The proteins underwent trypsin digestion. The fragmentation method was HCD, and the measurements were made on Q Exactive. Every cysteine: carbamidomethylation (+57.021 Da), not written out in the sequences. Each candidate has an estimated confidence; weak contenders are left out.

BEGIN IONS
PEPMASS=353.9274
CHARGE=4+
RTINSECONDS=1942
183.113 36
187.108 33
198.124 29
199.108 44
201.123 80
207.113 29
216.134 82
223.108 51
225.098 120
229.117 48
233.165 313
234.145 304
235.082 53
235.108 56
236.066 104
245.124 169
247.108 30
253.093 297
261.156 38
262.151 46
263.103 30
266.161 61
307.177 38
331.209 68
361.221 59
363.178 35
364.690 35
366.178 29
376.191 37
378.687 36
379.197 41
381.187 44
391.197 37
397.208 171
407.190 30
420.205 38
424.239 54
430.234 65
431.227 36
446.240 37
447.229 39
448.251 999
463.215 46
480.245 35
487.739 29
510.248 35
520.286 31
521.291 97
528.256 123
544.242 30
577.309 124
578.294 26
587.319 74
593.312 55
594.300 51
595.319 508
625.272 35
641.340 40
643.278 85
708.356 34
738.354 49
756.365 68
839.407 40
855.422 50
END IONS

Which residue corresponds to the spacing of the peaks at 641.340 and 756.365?
Here the gap is 115.025, a match for aspartate (D) with its residue mass of 115.027.

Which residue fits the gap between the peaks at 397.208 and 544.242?
The peaks are 147.034 apart, matching methionine (M) with oxidation with residue mass 147.035.

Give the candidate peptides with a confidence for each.
IDHKFDLM(ox)YSK (99%)

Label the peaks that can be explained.
234.145 [y2] | 397.208 [y3] | 216.134 [y2-H2O] | 201.123 [a2] | 756.365 [b6] | 855.422 [y7-CH4SO] | 738.354 [b6-H2O] | 229.117 [b2] | 199.108 [y3++] | 379.197 [y3-H2O] | 641.340 [b5] | 378.687 [b6++] | 480.245 [y4-CH4SO] | 708.356 [y6-CH4SO] | 544.242 [y4] | 366.178 [b3]